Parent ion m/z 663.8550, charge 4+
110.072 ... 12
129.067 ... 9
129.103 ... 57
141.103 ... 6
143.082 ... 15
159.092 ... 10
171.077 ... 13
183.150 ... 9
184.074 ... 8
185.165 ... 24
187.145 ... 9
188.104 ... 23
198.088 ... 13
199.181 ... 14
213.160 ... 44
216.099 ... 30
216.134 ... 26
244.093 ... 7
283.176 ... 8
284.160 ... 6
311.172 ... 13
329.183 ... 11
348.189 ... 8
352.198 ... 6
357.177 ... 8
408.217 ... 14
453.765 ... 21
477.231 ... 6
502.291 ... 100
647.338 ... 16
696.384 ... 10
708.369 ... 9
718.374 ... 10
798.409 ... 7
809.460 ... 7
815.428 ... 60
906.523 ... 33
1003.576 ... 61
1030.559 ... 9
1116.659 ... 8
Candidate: NTLIQDLTHIWSSISKPAGLENSK
Reliability: 90%
Other contenders: nothing close
PTMs: none
Molecular formula: C117H190N32O38
Protein: Protein sey1 (sey1, Q9P5X6)
Taxon: Neurospora crassa
Measured neutral mass: 2651.391 Da
Residues the ladder does not order: N1-T2, I4-I14, S15-K16, G19-L20, N22-K24
Annotated peaks: y3 (348.189), y4 (477.231), y6 (647.338), y7 (718.374), y8 (815.428), y8²⁺ (408.217), y10 (1030.559), b2 (216.099), b3 (329.183), y1-H2O (129.103), y2-H2O (216.134), y8-NH3 (798.409), b2-H2O (198.088), b3-H2O (311.172), a2 (188.104), internal LTH (352.198), internal IQD (357.177), H immonium (110.072), W immonium (159.092)

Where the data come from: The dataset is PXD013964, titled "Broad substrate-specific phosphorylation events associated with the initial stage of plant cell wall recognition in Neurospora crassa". The sample originates from Neurospora crassa. The sample: strain: FGSC 2489; genotype: wild type; medium: Vogel's salts, pre-grown on 2% sucrose; treatment: cellobiose; dose: 0.5%; time: 2 minute. The protein sample was treated with trypsin for digestion. Instrument of acquisition: Q Exactive.